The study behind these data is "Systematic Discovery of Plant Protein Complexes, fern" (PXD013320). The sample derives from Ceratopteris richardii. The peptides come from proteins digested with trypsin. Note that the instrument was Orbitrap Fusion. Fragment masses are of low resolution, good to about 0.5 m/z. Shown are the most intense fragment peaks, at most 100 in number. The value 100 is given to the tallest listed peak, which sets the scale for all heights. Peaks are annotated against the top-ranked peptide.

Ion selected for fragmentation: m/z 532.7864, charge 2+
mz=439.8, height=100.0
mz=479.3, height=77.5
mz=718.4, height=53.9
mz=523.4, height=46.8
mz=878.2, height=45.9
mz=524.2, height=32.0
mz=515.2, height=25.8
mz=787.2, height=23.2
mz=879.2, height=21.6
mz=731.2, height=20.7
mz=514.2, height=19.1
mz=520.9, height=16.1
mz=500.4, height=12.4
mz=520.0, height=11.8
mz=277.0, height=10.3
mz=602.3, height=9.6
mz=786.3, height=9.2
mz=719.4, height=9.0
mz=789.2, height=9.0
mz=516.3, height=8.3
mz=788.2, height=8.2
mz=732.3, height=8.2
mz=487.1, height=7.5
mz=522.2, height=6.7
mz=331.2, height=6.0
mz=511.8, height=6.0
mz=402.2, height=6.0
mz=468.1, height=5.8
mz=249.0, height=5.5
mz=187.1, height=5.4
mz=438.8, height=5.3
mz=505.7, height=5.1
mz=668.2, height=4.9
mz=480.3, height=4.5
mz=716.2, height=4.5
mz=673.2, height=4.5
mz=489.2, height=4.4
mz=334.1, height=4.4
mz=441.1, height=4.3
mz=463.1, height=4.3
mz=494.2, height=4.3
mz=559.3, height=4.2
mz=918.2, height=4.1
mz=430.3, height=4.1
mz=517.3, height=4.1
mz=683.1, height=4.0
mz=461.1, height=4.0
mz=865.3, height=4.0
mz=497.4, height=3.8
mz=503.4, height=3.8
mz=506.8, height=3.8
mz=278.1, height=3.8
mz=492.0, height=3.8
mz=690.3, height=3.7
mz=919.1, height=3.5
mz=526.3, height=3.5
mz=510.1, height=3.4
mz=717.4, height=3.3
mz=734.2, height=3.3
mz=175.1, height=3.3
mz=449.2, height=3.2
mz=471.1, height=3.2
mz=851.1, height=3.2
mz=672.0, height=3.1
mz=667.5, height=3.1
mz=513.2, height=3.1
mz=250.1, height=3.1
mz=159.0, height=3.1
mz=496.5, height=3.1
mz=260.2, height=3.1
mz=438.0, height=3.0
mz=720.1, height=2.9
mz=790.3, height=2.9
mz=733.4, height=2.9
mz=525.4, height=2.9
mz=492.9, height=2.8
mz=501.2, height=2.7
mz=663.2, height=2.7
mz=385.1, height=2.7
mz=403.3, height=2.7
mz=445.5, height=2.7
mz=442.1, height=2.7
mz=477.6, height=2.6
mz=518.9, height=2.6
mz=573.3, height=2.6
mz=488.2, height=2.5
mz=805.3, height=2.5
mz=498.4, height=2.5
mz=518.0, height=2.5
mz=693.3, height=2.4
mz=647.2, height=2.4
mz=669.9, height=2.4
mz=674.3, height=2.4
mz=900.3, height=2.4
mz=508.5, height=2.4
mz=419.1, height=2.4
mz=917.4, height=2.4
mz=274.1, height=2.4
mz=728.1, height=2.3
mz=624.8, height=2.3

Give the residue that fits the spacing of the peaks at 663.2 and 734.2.
The residue mass of alanine (A) is 71.0, which matches the gap of 71.0.

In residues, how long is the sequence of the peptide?
A total of 10 residues.

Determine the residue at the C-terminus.
The residue is lysine (K).

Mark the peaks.
y8++ at 439.8, precursor-H2O++ at 523.4, y8 at 878.2, y5 at 515.2, b8-H2O at 787.2, y8 isotope at 879.2, y7 at 731.2, y6 at 602.3, y5 isotope at 516.3, b8-H2O isotope at 788.2, y7 isotope at 732.3, y3 at 331.2, y4 at 402.2, b2 at 187.1, b7-H2O at 716.2, b3 at 334.1, b4 at 463.1, b9 at 918.2, b7 at 734.2, a2 at 159.0, y2 at 260.2, b6 at 663.2, b8 at 805.3, b9-H2O at 900.3

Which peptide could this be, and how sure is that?
SVM(ox)ESIAALK [0.99]

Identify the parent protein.
3-hydroxyisobutyryl-CoA hydrolase (KP509_05G060800, A0A8T2UTW4), residues 268 to 277.

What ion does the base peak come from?
At m/z 439.8: y8++, corresponding to the last 8 residues (MESIAALK), charge 2+.